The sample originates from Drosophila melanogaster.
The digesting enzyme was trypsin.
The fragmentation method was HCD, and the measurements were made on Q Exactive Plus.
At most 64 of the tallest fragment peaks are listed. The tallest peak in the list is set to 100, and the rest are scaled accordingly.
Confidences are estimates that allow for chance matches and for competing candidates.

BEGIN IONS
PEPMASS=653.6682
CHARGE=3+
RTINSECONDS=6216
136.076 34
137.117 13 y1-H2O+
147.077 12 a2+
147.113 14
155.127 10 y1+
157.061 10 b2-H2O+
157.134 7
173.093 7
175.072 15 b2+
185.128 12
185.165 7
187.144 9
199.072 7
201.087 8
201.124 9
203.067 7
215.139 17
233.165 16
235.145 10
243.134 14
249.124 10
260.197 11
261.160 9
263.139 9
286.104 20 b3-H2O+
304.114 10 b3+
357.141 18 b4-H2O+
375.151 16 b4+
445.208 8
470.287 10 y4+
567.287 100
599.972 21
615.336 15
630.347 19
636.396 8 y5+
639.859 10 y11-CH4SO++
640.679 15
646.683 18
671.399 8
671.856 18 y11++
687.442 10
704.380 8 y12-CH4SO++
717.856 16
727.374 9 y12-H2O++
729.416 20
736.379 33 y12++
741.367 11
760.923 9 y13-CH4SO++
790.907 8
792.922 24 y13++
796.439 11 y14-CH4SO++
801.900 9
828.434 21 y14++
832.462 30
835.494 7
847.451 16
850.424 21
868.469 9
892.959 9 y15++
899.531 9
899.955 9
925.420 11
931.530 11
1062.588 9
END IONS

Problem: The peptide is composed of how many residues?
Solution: Residue count: 17.

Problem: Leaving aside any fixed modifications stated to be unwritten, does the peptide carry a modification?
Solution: Reportable modification: yes; oxidation on M8, a heavy SILAC label on R13 and a heavy SILAC label on K17.

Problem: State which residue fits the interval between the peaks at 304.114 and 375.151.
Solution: The separation is 71.037, consistent with alanine (A) at residue mass 71.037.

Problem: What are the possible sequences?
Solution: {"SSEALENM[Oxidation]FNAIR[Label:13C(6)15N(4)]PFAK[Label:13C(6)15N(2)]": "confident"}

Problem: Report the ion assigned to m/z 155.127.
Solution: At m/z 155.127: y1+, corresponding to the last residue (K), charge 1+.

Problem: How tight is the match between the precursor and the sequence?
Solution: Since the calculated m/z is 653.6635, the error works out to +7.2 ppm.

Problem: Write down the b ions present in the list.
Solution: b2, b3 and b4.

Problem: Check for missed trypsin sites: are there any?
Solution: Zero.